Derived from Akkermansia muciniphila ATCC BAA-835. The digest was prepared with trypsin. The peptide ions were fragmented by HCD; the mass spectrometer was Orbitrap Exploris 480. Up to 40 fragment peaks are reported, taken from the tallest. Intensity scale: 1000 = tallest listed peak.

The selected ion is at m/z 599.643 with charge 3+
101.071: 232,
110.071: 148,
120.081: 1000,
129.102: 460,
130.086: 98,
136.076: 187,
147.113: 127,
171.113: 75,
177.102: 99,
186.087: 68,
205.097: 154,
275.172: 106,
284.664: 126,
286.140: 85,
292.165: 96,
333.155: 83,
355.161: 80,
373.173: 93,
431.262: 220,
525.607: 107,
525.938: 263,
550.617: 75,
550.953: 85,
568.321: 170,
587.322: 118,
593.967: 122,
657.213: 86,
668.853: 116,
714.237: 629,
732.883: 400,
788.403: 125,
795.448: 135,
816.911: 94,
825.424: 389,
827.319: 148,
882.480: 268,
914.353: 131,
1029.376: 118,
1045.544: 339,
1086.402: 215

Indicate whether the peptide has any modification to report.
No, there is none to report.

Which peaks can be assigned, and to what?
147.113 -> y(1)+ +K, 275.172 -> y(3)+ +GA, 431.262 -> y(5)+ +GV, 568.321 -> y(6)+ +H, 284.664 -> y(6)++, 795.448 -> y(9)+ +GGL, 882.480 -> y(10)+ +S, 1045.544 -> y(11)+ +Y, 587.322 -> y(12)++ +K, 668.853 -> y(13)++ +Y, 732.883 -> y(15)++ +GA, 825.424 -> y(17)++ +GQ, 550.617 -> y(17)+++, 205.097 -> b(2)+ +FG, 333.155 -> b(3)+ +Q, 129.102 -> y(1)-H2O+, 130.086 -> y(1)-NH3+, 788.403 -> y(16)-NH3++, 177.102 -> a(2)+, 593.967 -> prec-NH3+++, 186.087 -> internal-GQ, 292.165 -> internal-YK, 101.071 -> Q immonium, 110.071 -> H immonium, 120.081 -> F immonium, 136.076 -> Y immonium, 550.953 -> y(17)+++ isotope

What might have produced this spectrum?
FGQGAYKYSGGLHGVGAK (0.99)
Further peaks fit a co-eluting peptide: LGDSLGCGCSCGK, charge 2, m/z 600.25; its peaks: 171.113 -> b(2)+, 286.140 -> b(3)+, 373.173 -> b(4)+, 657.213 -> y(7)+, 714.237 -> y(8)+, 827.319 -> y(9)+, 914.353 -> y(10)+, 1029.376 -> y(11)+, 1086.402 -> y(12)+